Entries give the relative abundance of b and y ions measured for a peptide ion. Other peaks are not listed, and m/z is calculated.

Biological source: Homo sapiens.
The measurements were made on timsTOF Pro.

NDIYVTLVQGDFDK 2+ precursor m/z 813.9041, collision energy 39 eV
343.161 0.408 (b(3))
409.208 0.424 (y(3))
506.225 0.382 (b(4))
524.235 0.382 (y(4))
581.257 0.691 (y(5))
605.293 0.466 (b(5))
706.341 0.445 (b(6))
709.315 0.754 (y(6))
808.384 0.236 (y(7))
819.425 0.906 (b(7))
918.493 0.340 (b(8))
921.468 0.581 (y(8))
1022.515 1.000 (y(9))
1121.584 0.319 (y(10))
1284.647 0.147 (y(11))

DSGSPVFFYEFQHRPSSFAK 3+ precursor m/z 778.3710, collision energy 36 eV
347.120 0.679 (b(4))
444.173 0.569 (b(5))
543.241 0.584 (b(6))
636.335 0.365 (y(6))
690.309 0.861 (b(7))
748.868 1.000 (y(12)++)
792.436 0.066 (y(7))
822.402 0.817 (y(13)++)
895.936 0.701 (y(14)++)
929.495 0.460 (y(8))
945.470 0.533 (y(15)++)
993.997 0.949 (y(16)++)
1037.513 0.847 (y(17)++)
1057.554 0.372 (y(9))

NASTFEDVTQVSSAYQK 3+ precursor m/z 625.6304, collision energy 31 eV
275.171 0.641 (y(2))
438.235 0.299 (y(3))
509.272 0.605 (y(4))
521.235 0.497 (b(5))
596.304 0.449 (y(5))
683.336 0.760 (y(6))
765.305 0.353 (b(7))
782.404 0.557 (y(7))
864.373 0.641 (b(8))
910.463 0.545 (y(8))
1011.511 1.000 (y(9))

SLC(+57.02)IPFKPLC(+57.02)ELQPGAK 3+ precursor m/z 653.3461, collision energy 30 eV
275.171 0.359 (y(3))
361.154 1.000 (b(3))
372.224 0.836 (y(4))
500.283 0.672 (y(5))
556.792 0.461 (y(10)++)
613.367 0.359 (y(6))
620.840 0.711 (y(11)++)
694.374 0.516 (y(12)++)
742.409 0.594 (y(7))
742.900 0.695 (y(13)++)
799.442 0.750 (y(14)++)
879.458 0.820 (y(15)++)
902.440 0.422 (y(8))
906.463 0.430 (b(16)++)
1112.577 0.453 (y(10))

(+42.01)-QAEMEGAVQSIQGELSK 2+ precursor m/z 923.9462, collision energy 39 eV
234.145 1.000 (y(2))
533.293 0.379 (y(5))
661.352 0.765 (y(6))
774.436 0.356 (y(7))
861.468 0.689 (y(8))
989.526 0.417 (y(9))
1088.595 0.462 (y(10))
1159.632 0.727 (y(11))
1216.653 0.159 (y(12))

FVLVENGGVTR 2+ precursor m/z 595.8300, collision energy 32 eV
247.144 0.464 (b(2))
360.228 0.546 (b(3))
432.257 0.448 (y(4))
489.278 0.075 (y(5))
603.321 0.735 (y(6))
732.363 0.990 (y(7))
831.432 0.245 (y(8))
944.516 1.000 (y(9))
1043.584 0.284 (y(10))

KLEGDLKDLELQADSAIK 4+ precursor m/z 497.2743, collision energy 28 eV
366.698 0.729 (y(7)++)
418.266 0.430 (y(4))
450.245 0.416 (b(8)++)
506.787 0.459 (b(9)++)
533.293 0.333 (y(5))
543.277 0.367 (b(5))
571.309 1.000 (b(10)++)
604.330 0.473 (y(6))
627.851 0.498 (b(11)++)
656.361 0.483 (b(6))
732.389 0.324 (y(7))
784.456 0.266 (b(7))
899.483 0.377 (b(8))

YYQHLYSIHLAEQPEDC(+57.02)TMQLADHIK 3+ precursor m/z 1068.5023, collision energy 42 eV
659.833 0.604 (b(10)++)
696.404 0.111 (y(6))
705.336 0.353 (b(5))
759.872 0.435 (b(12)++)
779.355 0.319 (y(13)++)
823.902 0.546 (b(13)++)
943.425 0.324 (y(16)++)
1068.496 0.406 (y(18)++)
1068.515 1.000 (b(8))
1331.608 0.483 (y(11))
1389.695 0.454 (b(11))

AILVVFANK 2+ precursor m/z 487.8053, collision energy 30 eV
261.156 0.486 (y(2))
298.213 0.523 (b(3))
332.193 0.542 (y(3))
397.281 0.153 (b(4))
479.261 1.000 (y(4))
578.330 0.361 (y(5))
677.398 0.361 (y(6))
790.482 0.727 (y(7))

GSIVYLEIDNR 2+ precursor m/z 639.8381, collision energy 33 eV
289.162 0.574 (y(2))
520.277 0.520 (b(5))
646.315 0.542 (y(5))
759.400 0.806 (y(6))
875.487 0.922 (b(8))
922.463 0.566 (y(7))
1021.531 1.000 (y(8))

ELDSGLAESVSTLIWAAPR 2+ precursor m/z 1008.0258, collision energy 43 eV
272.172 0.662 (y(2))
343.209 0.399 (y(3))
414.246 0.729 (y(4))
502.214 0.412 (b(5))
600.325 1.000 (y(5))
615.298 0.466 (b(6))
686.336 0.439 (b(7))
713.409 0.419 (y(6))
815.378 0.459 (b(8))
927.541 0.344 (y(8))
1014.573 0.378 (y(9))
1088.511 0.419 (b(11))
1113.641 0.270 (y(10))
1200.674 0.068 (y(11))
1302.642 0.412 (b(13))
1329.716 0.169 (y(12))
1400.753 0.703 (y(13))
1415.726 0.331 (b(14))

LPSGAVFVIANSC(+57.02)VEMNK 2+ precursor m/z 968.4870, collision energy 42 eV
392.196 0.692 (y(3))
521.239 0.692 (y(4))
525.303 0.747 (b(6))
771.440 0.868 (b(8))
780.338 0.802 (y(6))
884.524 0.571 (b(9))
1052.450 0.539 (y(9))
1156.636 1.000 (b(12))

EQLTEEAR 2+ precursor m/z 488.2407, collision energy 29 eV
246.156 0.122 (y(2))
375.199 0.259 (y(3))
504.241 0.273 (y(4))
605.289 0.603 (y(5))
718.373 1.000 (y(6))
846.432 0.020 (y(7))